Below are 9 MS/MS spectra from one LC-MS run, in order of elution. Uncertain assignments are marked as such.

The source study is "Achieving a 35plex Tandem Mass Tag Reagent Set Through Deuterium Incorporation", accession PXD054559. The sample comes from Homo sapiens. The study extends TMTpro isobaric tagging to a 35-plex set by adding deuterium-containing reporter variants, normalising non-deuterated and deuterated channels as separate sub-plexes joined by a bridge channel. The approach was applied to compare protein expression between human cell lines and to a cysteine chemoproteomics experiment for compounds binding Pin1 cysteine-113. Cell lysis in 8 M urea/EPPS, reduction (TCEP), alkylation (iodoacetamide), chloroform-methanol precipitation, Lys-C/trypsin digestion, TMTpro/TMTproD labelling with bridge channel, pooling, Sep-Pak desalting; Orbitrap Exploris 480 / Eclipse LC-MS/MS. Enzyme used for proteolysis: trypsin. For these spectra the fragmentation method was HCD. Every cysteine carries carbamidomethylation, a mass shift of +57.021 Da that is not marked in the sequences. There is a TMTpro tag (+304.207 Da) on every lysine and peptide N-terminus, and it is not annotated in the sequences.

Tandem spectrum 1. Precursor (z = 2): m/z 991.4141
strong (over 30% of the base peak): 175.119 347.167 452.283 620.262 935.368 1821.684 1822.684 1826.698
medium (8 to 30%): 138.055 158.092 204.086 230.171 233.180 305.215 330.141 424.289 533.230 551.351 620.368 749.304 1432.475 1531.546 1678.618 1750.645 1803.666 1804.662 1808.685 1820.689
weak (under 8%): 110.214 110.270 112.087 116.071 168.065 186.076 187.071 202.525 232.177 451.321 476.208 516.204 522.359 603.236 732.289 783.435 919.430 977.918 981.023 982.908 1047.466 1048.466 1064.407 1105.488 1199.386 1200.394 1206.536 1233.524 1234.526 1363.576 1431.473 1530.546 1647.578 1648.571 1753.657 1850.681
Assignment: none found

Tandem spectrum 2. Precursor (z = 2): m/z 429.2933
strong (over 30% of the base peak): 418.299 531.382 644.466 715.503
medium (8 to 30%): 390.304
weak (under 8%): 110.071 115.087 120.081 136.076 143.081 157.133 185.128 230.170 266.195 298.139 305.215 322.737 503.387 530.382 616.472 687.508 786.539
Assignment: unidentified

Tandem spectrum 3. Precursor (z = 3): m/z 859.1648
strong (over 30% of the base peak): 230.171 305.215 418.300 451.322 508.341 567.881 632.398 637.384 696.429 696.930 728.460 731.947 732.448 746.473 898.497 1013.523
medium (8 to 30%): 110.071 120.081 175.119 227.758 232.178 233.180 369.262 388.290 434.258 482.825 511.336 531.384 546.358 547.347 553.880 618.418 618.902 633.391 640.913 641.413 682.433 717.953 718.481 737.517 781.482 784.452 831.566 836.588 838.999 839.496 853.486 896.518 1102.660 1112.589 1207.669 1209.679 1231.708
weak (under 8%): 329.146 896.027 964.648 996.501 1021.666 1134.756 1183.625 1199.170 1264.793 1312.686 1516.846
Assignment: no reliable match

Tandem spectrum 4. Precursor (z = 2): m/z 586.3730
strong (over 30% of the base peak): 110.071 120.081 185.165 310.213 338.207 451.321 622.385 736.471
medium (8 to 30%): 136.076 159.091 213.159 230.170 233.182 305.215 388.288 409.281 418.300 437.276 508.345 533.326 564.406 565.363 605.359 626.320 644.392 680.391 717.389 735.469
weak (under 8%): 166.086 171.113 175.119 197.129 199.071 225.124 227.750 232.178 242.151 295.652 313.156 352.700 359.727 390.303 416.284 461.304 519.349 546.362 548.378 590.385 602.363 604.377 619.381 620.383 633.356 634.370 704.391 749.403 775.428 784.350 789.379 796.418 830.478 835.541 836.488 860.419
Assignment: no reliable match

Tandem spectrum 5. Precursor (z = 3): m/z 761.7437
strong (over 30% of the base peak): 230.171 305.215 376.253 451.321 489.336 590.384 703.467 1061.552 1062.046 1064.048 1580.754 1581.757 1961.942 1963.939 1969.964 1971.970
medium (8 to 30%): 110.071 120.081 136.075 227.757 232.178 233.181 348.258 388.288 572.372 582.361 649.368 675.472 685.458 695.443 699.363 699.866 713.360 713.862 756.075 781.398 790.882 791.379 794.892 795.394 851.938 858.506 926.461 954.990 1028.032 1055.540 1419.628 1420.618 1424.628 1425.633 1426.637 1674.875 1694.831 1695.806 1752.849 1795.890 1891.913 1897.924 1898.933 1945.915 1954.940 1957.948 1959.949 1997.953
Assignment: no reliable match

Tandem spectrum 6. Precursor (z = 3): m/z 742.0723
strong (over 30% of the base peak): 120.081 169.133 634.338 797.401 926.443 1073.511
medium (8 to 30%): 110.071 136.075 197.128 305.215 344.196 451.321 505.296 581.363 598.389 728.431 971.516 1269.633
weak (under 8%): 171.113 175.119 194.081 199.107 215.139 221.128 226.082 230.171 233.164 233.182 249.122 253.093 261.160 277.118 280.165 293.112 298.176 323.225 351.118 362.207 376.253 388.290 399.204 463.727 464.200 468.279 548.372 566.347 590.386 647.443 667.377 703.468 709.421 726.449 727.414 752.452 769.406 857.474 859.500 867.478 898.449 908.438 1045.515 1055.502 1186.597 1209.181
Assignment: not identified

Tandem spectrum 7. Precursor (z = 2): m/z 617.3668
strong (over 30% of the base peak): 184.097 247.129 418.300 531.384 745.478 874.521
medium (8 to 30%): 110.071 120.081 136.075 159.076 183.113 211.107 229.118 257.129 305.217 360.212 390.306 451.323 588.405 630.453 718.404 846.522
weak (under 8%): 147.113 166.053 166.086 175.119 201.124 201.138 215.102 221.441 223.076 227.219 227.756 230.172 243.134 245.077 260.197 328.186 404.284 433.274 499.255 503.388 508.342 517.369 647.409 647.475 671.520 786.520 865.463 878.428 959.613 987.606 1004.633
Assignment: not identified

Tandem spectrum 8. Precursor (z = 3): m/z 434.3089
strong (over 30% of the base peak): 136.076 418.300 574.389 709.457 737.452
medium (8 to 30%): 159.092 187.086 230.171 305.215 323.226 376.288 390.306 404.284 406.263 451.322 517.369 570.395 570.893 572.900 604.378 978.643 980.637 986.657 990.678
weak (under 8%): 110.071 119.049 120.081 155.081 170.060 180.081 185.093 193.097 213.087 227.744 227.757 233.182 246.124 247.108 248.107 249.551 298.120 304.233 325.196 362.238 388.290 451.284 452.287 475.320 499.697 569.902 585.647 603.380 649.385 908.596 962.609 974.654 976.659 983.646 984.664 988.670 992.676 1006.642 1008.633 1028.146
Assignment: no reliable match

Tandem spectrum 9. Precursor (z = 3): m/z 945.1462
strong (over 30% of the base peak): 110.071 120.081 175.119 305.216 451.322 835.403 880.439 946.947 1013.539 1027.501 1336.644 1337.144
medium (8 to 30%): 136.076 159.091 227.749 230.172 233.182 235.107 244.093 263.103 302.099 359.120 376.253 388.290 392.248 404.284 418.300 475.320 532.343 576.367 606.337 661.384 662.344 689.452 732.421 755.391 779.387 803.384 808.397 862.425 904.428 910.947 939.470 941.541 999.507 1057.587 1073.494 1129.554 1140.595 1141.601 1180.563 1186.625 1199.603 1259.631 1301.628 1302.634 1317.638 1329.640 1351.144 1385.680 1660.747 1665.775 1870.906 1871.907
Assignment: not identified